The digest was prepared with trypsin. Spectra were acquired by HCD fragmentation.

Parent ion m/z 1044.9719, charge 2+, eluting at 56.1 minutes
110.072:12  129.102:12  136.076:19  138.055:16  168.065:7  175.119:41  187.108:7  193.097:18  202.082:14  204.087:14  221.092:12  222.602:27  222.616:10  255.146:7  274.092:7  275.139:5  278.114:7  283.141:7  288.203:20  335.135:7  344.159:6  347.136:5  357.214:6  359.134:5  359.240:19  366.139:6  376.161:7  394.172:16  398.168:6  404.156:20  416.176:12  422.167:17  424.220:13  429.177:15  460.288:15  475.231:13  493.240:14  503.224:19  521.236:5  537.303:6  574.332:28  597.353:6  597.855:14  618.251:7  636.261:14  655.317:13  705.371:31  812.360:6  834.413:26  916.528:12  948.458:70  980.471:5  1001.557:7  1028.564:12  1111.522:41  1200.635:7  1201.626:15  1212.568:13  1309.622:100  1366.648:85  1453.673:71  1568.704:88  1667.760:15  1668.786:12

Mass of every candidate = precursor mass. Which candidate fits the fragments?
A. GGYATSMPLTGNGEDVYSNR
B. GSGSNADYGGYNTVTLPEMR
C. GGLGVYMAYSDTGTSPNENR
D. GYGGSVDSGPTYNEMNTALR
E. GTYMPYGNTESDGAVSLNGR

Option D: GYGGSVDSGPTYNEMNTALR.

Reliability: 0.99
Identified fragments:
136.076,immonium Y
175.119,y1
187.108,int SV
193.097,a2
202.082,int GGS
221.092,b2
278.114,b3
288.203,y2
335.135,b4
347.136,int MNT
359.240,y3
394.172,a5
404.156,b5-H2O
422.167,b5
460.288,y4
493.240,a6
503.224,b6-H2O
521.236,b6
574.332,y5
618.251,b7-H2O
636.261,b7
655.317,y11++
705.371,y6
834.413,y7
948.458,y8
1111.522,y9
1212.568,y10
1309.622,y11
1366.648,y12
1453.673,y13
1568.704,y14
1667.760,y15